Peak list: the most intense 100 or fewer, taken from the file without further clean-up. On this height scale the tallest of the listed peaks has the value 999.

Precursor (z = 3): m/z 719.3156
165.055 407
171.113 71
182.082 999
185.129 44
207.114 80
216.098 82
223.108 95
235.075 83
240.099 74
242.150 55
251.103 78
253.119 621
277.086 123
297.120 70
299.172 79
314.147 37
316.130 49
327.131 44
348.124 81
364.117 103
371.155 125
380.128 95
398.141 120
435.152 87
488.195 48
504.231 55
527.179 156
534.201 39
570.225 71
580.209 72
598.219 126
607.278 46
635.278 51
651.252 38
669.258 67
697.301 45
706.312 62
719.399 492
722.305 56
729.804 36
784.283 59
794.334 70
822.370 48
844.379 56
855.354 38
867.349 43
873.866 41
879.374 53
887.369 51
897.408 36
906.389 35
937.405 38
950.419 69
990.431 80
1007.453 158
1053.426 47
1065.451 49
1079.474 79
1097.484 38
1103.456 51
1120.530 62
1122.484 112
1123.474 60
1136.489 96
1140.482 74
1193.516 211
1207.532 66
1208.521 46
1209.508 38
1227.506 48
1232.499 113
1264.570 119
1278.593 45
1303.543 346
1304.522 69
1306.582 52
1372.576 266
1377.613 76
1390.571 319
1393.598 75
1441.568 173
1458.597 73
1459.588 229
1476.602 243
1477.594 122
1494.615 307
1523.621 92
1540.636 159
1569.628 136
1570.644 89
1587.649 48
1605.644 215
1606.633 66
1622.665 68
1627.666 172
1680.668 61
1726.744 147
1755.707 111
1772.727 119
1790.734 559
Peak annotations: 182.08 y1 +Y | 253.12 y2 +A | 251.10 b2 +YS | 398.14 b3 +M[+15.9949] | 527.18 b4 +E | 598.22 b5 +A | 669.26 b6 +A | 784.28 b7 +D | 1103.46 b9 +YR | 1232.50 b10 +E | 1303.54 b11 +A | 1390.57 b12 +S | 1605.64 b14 +SQ | 867.35 b15²⁺ +Q | 1790.73 b16 +G | 380.13 b3-H2O | 580.21 b5-H2O | 651.25 b6-H2O | 1372.58 b12-H2O | 1459.59 b13-H2O | 1587.65 b14-H2O | 794.33 b14-H2O²⁺ | 1726.74 b16-CH4SO | 1772.73 b16-H2O | 887.37 b16-NH3²⁺ | 223.11 a2 | 570.23 a5 | 171.11 internal GL | 185.13 internal LA | 216.10 internal SQ | 235.08 internal SM[+15.9949] | 242.15 internal GLA | 277.09 internal M[+15.9949]E | 299.17 internal QGL | 314.15 internal QQG | 348.12 internal M[+15.9949]EA | 364.12 internal SM[+15.9949]E
What it could be:
1. YSM[+15.9949]EAADYREASSQQGLAY, probability 99%
PTMs: oxidation on M3
Monoisotopic mass: 2154.9164 Da
Backbone bonds with an ion: 15 of 18
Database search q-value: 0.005
Protein: Src substrate cortactin (CTTN, Q14247)
Position in protein: 446-464
Organism: Homo sapiens
Stretches of unproven order: Y1-S2, Y8-R9, S13-Q14

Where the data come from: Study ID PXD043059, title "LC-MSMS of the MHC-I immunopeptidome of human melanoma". Species sampled: Homo sapiens. Conditions of this sample: extract: MHC class I immunoprecipitated peptides. These are peptides measured without any protease digest. Instrument | orbitrap.